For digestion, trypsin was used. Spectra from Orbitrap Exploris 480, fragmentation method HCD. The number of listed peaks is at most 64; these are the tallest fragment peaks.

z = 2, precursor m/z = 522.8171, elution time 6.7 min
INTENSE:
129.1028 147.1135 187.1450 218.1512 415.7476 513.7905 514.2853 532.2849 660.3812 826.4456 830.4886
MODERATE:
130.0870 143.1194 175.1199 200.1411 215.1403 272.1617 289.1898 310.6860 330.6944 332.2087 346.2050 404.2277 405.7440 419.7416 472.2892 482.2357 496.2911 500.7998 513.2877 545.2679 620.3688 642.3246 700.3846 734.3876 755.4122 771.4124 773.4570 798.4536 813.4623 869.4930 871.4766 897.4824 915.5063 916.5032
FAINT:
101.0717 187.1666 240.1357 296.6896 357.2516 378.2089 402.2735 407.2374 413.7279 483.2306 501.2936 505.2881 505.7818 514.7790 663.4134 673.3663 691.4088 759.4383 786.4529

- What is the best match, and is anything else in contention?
  TIGLKQTQR
Confidence in the match: secure

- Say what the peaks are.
  101.0717 immonium Q; 175.1199 y1+; 187.1450 a2+; 215.1403 b2+; 272.1617 b3+; 330.6944 y5++; 404.2277 y3+; 407.2374 y7-NH3++; 415.7476 y7++; 472.2892 y8++; 532.2849 y4+; 660.3812 y5+; 813.4623 y7-NH3+; 830.4886 y7+
Probable second peptide in the scan: QRVEELAAK, charge 2, m/z 522.30; its peaks: 147.1135 y1+; 218.1512 y2+; 289.1898 y3+; 402.2735 y4+; 642.3246 b5+; 755.4122 b6+; 826.4456 b7+; 897.4824 b8+